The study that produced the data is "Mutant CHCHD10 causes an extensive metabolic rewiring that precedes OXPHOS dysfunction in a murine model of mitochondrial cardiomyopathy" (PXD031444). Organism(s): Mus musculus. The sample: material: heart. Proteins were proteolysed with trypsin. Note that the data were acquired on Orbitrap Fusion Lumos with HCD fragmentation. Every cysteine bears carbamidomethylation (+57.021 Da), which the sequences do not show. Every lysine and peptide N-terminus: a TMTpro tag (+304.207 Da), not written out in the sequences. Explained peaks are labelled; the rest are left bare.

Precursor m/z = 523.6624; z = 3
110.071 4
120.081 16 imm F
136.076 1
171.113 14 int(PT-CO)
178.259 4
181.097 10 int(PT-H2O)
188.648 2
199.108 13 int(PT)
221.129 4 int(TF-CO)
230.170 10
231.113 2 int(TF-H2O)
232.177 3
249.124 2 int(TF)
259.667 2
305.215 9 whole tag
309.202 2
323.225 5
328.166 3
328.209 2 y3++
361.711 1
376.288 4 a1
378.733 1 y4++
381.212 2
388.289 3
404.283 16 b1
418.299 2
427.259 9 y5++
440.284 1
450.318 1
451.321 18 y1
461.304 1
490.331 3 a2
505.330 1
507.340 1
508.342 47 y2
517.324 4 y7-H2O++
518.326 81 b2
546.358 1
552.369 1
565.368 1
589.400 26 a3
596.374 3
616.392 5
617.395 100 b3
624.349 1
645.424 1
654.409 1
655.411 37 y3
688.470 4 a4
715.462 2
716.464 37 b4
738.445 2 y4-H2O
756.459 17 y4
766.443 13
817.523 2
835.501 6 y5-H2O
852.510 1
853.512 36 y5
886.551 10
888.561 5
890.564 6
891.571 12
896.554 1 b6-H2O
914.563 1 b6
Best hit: VNVVPTFGK
Posterior probability: 0.99
Chemical formula: C61[13C]14H123N13[15N]4O18 | Calculated monoisotopic mass: 1567.9583 Da | Precursor error: +4.5 ppm | Matched intensity: 82% | Bond coverage: 8 of 8 | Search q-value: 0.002 | Measured neutral mass: 1567.965 Da | Cleavage: one end was not made by the enzyme | Order not shown by the fragments: none